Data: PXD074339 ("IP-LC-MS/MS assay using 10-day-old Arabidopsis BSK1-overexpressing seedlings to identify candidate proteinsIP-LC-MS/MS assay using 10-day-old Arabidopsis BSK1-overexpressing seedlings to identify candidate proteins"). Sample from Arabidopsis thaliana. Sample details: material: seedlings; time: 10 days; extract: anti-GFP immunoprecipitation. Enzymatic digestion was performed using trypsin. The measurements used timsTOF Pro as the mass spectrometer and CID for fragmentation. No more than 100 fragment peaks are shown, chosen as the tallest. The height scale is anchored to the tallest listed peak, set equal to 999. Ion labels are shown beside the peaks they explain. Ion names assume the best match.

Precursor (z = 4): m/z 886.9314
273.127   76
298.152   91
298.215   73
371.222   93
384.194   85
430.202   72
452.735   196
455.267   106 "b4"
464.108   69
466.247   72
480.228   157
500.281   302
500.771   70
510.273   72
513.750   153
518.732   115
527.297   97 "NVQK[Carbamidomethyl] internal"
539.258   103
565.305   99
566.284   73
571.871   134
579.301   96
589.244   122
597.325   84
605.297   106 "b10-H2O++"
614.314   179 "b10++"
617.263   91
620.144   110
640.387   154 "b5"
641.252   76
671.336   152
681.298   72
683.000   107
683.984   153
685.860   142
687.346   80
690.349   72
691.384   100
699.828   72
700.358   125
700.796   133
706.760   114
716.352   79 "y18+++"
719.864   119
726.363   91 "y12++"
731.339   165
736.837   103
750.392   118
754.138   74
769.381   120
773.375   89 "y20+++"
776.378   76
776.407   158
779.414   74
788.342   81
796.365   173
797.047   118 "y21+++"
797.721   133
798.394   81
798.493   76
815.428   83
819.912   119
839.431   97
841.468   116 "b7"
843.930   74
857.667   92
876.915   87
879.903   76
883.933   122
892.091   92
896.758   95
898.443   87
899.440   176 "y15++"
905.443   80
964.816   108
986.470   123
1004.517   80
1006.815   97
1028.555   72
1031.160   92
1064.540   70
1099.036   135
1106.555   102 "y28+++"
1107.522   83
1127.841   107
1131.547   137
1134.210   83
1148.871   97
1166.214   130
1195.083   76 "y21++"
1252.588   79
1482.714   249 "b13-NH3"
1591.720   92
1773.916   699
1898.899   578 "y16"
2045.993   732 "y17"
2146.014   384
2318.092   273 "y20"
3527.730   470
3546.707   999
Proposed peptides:
1) LNVQK[Carbamidomethyl]SNWEAGNTFTC[Carbamidomethyl]SVLHEGLHNHHTEK	0.35
2) something else	0.65
Measured neutral mass: 3543.696 Da